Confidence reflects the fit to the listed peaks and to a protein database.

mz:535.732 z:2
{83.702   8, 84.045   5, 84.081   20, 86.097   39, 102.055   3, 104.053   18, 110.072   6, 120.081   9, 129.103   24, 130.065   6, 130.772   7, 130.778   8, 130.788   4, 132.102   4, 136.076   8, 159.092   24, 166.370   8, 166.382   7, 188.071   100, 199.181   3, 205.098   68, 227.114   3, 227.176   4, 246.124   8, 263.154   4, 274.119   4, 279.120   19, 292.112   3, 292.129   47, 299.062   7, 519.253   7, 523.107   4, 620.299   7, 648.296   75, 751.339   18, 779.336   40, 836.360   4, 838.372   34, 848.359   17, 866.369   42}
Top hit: SRTSSEMSW - near certain, 99%
Modified residues: none
Chemical formula: C43H67N13O17S
Calculated monoisotopic mass: 1069.4499 Da
Intensity explained: 57%
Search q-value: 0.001
Fragment annotation:
205.098	y1
292.129	y2
519.253	b5
648.296	b6
779.336	b7
866.369	b8
274.119	y2-H2O
227.114	b2-NH3
848.359	b8-H2O
620.299	a6
751.339	a7
838.372	a8
84.045	E-H2O immonium
102.055	E immonium
104.053	M immonium
159.092	W immonium

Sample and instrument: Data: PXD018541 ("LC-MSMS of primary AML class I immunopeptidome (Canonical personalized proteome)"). In terms of species, the sample is from Homo sapiens. The sample: material: leukemic blasts; clinical group: acute myeloid leukemia; extract: MHC class I peptides. Prep note: protease digestion skipped. Instrument of acquisition: Q Exactive HF.